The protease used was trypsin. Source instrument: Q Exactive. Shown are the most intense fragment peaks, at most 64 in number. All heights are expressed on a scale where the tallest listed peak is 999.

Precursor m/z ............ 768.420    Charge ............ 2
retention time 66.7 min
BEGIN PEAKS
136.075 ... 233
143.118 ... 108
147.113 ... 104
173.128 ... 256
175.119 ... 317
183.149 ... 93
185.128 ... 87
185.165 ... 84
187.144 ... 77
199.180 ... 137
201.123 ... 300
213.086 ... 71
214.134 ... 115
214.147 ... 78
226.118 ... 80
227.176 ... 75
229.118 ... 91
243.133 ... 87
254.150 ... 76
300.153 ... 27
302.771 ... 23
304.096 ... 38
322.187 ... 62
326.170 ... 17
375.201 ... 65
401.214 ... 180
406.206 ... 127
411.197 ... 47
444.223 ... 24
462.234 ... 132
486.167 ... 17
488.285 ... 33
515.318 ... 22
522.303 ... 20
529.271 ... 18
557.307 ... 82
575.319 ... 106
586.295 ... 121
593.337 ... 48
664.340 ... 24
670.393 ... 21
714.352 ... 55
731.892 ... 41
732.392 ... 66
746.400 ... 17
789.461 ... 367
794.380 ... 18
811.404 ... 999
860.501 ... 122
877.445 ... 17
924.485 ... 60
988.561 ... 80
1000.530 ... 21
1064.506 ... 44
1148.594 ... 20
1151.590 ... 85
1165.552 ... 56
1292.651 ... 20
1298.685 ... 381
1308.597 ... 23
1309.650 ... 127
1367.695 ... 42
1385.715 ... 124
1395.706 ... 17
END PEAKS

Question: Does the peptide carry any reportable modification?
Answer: Yes, namely dioxidation on M5.

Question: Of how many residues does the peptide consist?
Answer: Residues: 14.

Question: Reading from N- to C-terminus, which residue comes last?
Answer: Arginine [R].

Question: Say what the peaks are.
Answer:
y1: 175.119
a2: 199.180
b2: 227.176
y4: 522.303
y5: 593.337
y7: 789.461
y8: 860.501
y9: 988.561
y10: 1151.590
y12: 1309.650

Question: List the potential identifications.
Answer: LLGTM[Dioxidation]QAPVATFVR
Probability: 90%